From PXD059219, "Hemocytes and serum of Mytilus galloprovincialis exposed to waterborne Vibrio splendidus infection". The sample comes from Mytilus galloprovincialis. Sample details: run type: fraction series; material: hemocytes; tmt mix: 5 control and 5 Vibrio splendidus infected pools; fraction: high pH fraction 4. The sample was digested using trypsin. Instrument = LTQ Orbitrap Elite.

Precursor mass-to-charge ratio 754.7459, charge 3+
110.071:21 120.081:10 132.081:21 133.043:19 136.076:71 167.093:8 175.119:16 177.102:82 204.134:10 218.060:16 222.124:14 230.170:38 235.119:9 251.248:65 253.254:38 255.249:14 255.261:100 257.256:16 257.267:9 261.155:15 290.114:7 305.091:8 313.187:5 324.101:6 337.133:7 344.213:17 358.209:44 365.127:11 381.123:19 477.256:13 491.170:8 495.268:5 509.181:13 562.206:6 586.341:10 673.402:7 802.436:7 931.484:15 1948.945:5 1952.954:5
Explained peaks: 133.043 is C(cam) immonium, 175.119 is y1, 230.170 is tag ion, 344.213 is b1, 586.341 is b3, 673.402 is y6, 802.436 is y7, 931.484 is y8
Assignment: [TMT6plex]-NIEC[Carbamidomethyl]LK[TMT6plex]DEEGNLTIR
Estimated confidence: fairly confident
Modifications: a TMT 6/10/11-plex tag on the N-terminus, carbamidomethylation on C4 and a TMT 6/10/11-plex tag on K6 | Monoisotopic mass: 2261.2091 Da | Cleavages seen: 6 of 14 | Order not shown by the fragments: I2-E3, C4-D7, G10-I14